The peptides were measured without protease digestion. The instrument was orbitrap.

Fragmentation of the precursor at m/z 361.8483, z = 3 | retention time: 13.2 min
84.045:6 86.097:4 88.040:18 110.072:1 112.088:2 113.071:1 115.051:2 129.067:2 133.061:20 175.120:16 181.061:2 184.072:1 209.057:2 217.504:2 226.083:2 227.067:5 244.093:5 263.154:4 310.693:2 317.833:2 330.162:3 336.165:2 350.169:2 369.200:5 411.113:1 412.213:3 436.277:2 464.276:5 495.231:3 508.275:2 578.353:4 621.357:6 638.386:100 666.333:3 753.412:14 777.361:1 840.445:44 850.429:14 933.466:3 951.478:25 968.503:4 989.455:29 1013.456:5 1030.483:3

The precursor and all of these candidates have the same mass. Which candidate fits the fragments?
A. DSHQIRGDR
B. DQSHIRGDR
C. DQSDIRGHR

Answer: C

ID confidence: secure
Fragment matches: 84.045 -> imm Q-NH3, 86.097 -> imm L/I, 88.040 -> a1, 110.072 -> imm H, 112.088 -> imm R-NH3, 175.120 -> y1, 226.083 -> b2-H2O, 227.067 -> b2-NH3, 244.093 -> b2, 263.154 -> y4²⁺, 369.200 -> y3, 412.213 -> y7-NH3²⁺, 464.276 -> int IRGH, 508.275 -> y4-NH3, 621.357 -> y5-NH3, 638.386 -> y5, 753.412 -> y6, 840.445 -> y7, 951.478 -> y8-NH3, 968.503 -> y8